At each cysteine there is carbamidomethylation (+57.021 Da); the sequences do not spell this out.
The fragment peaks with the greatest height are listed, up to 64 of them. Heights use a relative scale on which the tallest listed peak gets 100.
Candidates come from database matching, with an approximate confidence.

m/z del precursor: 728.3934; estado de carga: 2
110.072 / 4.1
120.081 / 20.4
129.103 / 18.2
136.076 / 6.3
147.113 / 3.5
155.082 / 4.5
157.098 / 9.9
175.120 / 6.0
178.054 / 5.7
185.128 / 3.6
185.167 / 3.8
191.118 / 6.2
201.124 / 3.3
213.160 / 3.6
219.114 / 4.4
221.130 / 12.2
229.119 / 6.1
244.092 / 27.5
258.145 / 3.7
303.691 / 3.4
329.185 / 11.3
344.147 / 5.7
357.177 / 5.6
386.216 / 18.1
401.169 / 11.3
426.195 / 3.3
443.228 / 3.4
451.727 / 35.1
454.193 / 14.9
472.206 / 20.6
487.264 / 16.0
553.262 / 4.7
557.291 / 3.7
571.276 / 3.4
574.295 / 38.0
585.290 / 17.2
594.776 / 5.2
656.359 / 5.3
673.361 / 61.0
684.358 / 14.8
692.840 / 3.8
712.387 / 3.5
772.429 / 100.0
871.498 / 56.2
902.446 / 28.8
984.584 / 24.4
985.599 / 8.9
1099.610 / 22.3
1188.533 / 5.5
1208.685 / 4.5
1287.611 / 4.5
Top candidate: AGDLDLVVVSTPNR
How sure: very strong
Alternative assignments: none
Modified residues: none
Calculated mass: 1454.7729 Da
Share of listed intensity explained: 69%
Backbone bonds with an ion: 10 of 13
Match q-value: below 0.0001
Source protein: Gfo/Idh/MocA family oxidoreductase (RAM_47635, A0A9R0PA01)
Location: 64-77
Measured neutral mass: 1454.772 Da
Peak annotations: 772.429 is y7 | 673.361 is y6 | 871.498 is y8 | 574.295 is y5 | 244.092 is b3 | 984.584 is y9 | 1099.610 is y10 | 472.206 is b5 | 386.216 is y3 | 585.290 is b6 | 487.264 is y4 | 454.193 is b5-H2O | 684.358 is b7 | 401.169 is int(GDLD) | 329.185 is a4 | 229.119 is int(DL) | 175.120 is y1 | 344.147 is int(DLD) | 357.177 is b4 | 656.359 is a7 | 557.291 is a6 | 213.160 is int(LV) | 201.124 is int(DL-CO)
Likely co-fragmented peptide: GVTPGLGTVLVGNDPGSHSYVR, 3+, precursor 728.05. Ions: 157.098 is b2 | 258.145 is b3 | 902.446 is y8 | 1188.533 is y11 | 1287.611 is y12

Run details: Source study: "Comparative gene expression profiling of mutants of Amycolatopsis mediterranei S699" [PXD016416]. Source organism: Amycolatopsis mediterranei S699. Protease: trypsin. The measurements were made on Q Exactive.